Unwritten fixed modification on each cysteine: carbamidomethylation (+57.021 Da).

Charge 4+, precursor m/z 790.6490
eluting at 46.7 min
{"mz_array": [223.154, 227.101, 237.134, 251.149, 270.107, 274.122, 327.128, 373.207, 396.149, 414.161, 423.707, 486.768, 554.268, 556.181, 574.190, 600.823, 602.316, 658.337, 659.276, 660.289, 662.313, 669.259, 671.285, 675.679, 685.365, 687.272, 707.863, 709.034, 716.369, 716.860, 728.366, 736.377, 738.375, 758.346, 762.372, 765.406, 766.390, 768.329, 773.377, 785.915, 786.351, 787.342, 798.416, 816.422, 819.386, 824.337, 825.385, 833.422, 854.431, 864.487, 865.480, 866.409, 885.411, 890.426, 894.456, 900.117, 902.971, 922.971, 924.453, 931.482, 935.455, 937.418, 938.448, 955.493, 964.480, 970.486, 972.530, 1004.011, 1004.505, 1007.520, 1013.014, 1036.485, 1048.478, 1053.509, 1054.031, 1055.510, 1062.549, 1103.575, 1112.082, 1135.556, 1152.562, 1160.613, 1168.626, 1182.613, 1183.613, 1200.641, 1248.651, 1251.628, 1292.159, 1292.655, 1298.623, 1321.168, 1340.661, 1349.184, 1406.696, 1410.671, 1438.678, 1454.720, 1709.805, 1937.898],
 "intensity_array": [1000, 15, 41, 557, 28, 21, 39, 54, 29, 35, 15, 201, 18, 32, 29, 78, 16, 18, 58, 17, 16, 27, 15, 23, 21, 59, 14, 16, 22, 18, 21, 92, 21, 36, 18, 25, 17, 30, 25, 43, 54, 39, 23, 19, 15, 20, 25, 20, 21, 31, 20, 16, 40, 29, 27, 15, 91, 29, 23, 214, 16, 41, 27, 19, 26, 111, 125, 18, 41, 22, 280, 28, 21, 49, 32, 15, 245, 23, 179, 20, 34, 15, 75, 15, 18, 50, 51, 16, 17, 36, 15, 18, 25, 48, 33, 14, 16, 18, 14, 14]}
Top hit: HIPDGGSCLVVYGPHVGVDLDGNVGTVNRR (confidence 99%)
Calculated mass: 3158.5680 Da
Precursor mass error: -0.3 ppm
Measured neutral mass: 3158.567 Da
Interpreted peaks: {"a2": 223.154, "internal-HV": 237.134, "b2": 251.149, "internal-PDG": 270.107, "internal-CL": 274.122, "internal-PDGG": 327.128, "internal-PDGGS": 414.161, "y9^2": 486.768, "internal-PDGGSC": 574.190, "y11^2": 600.823, "y17^3": 602.316, "y12^2": 658.337, "y19^3": 675.679, "y6-NH3": 685.365, "y13^2": 707.863, "y14^2": 736.377, "y15^2": 785.915, "b8": 824.337, "y17-NH3^2": 894.456, "y17^2": 902.971, "y18^2": 931.482, "b9": 937.418, "y9-NH3": 955.493, "y28^3": 970.486, "y9": 972.530, "y19-H2O^2": 1004.011, "y19-NH3^2": 1004.505, "y19^2": 1013.014, "b10": 1036.485, "y20-NH3^2": 1054.031, "y20^2": 1062.549, "y21-NH3^2": 1103.575, "y21^2": 1112.082, "b11": 1135.556, "y22^2": 1168.626, "y11-NH3": 1183.613, "y11": 1200.641, "y23^2": 1248.651, "y24^2": 1292.159, "y24^2+i": 1292.655, "b12": 1298.623, "y26-NH3^2": 1340.661, "y26^2": 1349.184, "y27^2": 1406.696, "y14-NH3": 1454.720}

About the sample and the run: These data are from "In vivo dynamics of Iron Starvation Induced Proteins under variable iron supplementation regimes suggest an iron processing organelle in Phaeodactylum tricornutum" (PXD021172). organism=Phaeodactylum tricornutum. Conditions of this sample: material: cells. Proteins were proteolysed with trypsin. The mass spectrometer used for acquisition was Q Exactive Plus.